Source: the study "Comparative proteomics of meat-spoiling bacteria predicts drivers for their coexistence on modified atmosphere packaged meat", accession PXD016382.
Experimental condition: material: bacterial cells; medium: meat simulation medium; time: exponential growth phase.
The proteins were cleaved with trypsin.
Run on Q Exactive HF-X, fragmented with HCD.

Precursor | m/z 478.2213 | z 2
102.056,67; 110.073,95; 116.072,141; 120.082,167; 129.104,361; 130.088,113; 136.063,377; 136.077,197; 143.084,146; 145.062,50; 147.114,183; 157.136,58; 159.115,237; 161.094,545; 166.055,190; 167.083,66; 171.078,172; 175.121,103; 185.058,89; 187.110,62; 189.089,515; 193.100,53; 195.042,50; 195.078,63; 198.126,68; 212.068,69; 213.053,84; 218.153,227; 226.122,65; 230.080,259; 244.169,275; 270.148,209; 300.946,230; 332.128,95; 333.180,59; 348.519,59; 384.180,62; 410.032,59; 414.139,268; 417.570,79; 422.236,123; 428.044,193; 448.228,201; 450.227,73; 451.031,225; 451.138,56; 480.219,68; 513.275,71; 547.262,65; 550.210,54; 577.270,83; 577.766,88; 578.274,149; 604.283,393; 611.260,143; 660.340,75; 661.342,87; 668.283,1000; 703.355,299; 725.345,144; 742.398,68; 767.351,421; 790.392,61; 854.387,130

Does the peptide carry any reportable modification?
Yes - oxidation on M6.

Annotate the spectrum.
129.104	y(1)-H2O
130.088	y(1)-NH3
147.114	y(1)
161.094	a(2)
171.078	b(2)-H2O
189.089	b(2)
218.153	y(2)
270.148	b(3)-H2O
333.180	y(3)
384.180	y(7)²⁺
451.138	int. GMM[Oxidation]D
480.219	y(4)
547.262	y(5)-CH4SO
604.283	y(6)-CH4SO
611.260	y(5)
668.283	y(6)
703.355	y(7)-CH4SO
767.351	y(7)
790.392	y(8)-CH4SO
854.387	y(8)

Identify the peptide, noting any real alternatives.
TSVGMM[Oxidation]DAK (confidence 95%)

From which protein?
Elongation factor Ts (tsf, A0ABS7V3T6, Leuconostoc gelidum), residues 15 to 23; it is shared, with other genes numbering 1.

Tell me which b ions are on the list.
b2.

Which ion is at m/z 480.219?
The identity of the m/z 480.219 peak is y(4): the last 4 residues (MDAK), charge 1+.